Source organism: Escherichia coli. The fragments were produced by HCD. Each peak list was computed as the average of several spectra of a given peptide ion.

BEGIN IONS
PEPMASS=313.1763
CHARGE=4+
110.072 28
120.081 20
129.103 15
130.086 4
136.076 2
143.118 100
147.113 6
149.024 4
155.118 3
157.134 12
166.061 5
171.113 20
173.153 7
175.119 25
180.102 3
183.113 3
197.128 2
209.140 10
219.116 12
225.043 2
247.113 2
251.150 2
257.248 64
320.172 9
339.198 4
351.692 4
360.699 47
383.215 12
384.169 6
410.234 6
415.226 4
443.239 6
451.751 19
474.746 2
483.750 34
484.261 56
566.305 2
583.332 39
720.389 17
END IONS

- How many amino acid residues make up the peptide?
  The peptide is 11 residues long.

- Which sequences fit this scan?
  LGLM[+15.9949]VHVTAHR
Certainty: confident, 99%
Other candidates: none

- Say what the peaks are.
  H immonium at 110.07; a2 at 143.12; b2 at 171.11; y1 at 175.12; int(M[+15.9949]V-CO) at 219.12; int(M[+15.9949]V) at 247.11; y6-H2O^2 at 351.69; y6^2 at 360.70; y3 at 383.22; int(M[+15.9949]VH) at 384.17; y7^2 at 410.23; y8-CH4SO^2 at 451.75; y8-H2O^2 at 474.75; y8^2 at 483.75; y4 at 484.26; y5-NH3 at 566.31; y5 at 583.33; y6 at 720.39

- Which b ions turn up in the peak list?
  b2.